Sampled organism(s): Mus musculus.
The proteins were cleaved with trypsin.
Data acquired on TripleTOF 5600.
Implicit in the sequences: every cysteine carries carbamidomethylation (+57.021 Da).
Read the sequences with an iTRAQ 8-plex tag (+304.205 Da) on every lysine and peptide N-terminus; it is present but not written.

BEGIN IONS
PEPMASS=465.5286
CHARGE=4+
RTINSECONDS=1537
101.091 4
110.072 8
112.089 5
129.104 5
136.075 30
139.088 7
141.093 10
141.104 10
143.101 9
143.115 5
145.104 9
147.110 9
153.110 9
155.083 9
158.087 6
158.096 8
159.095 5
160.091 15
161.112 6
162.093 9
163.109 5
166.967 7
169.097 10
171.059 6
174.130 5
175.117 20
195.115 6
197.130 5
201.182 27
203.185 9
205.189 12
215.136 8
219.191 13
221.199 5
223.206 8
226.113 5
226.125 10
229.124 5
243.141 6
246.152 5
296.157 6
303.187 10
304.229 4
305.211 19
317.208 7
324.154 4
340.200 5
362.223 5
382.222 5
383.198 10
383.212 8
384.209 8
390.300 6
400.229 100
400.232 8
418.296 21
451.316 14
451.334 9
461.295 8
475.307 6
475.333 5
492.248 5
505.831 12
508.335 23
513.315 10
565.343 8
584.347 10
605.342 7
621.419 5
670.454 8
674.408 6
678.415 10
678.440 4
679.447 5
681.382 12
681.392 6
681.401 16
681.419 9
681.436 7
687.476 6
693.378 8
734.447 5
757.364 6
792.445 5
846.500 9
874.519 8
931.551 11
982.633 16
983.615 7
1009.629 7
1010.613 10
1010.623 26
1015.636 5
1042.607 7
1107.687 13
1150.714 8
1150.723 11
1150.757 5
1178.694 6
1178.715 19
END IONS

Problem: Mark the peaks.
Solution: y1-NH3 at 158.096, y1 at 175.117, y2 at 246.152, intact tag at 305.211, internal-PPE at 324.154, y4-NH3 at 383.198, a1 at 390.300, y4 at 400.229, b1 at 418.296, y5 at 513.315, y6 at 584.347, b3-NH3 at 670.454, y7 at 681.401, b3 at 687.476, a6 at 982.633, b6 at 1010.623, b7 at 1107.687, a8 at 1150.723, b8 at 1178.715

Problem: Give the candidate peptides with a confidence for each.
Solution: LLRPPEPAPALPGAR (90%)

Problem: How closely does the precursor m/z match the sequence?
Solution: The calculated value is m/z 465.5347, and the resulting error is -13.0 ppm.

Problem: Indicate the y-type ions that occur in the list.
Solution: y1, y2, y4, y5, y6 and y7.

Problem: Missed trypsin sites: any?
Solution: Missed cleavages: none.